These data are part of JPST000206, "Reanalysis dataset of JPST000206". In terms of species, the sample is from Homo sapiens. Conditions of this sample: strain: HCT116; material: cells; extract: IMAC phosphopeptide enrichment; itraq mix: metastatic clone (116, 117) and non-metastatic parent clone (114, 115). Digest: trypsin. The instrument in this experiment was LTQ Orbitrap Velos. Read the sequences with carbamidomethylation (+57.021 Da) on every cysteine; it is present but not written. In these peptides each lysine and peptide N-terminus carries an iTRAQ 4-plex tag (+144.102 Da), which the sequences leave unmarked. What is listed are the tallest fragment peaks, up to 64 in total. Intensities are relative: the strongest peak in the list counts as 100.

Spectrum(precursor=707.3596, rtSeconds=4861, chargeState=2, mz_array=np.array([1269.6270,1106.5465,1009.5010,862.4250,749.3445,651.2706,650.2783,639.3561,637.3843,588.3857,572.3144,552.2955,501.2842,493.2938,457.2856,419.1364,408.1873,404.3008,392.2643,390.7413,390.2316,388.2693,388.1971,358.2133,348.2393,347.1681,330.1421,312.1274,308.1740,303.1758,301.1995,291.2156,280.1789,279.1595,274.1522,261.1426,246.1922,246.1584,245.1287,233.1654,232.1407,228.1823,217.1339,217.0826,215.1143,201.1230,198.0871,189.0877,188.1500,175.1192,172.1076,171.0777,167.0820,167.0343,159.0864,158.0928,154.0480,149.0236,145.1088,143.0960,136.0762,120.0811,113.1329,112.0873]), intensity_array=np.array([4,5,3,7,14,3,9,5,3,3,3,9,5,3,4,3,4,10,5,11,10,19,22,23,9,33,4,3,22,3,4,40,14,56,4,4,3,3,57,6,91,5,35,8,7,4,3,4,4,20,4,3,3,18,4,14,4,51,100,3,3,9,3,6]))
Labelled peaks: y1 +R = 175.1192; y2 +G = 232.1407; y3 +D = 347.1681; y6 +TSD = 650.2783; y7 +V = 749.3445; y8 +I = 862.4250; y9 +F = 1009.5010; y10 +P = 1106.5465; b1 +Y = 308.1740; b3 +PF = 552.2955; y1-NH3 = 158.0928; y2-NH3 = 215.1143; y3-NH3 = 330.1421; a1 = 280.1789; internal-PFI = 358.2133; internal-PFIV = 457.2856; imm R-NH3 = 112.0873; imm F = 120.0811; imm Y = 136.0762; intact tag = 145.1088
Top hit: YPFIVTSDDGR
ID confidence: confident
Competing matches: none
Formula: C61[13C]3H96N15[15N]O20
Mass error: -0.8 ppm
Cleavages seen: 8 of 10
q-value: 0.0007
Source protein: 5'-nucleotidase (NT5E, P21589)
Observed mass: 1412.705 Da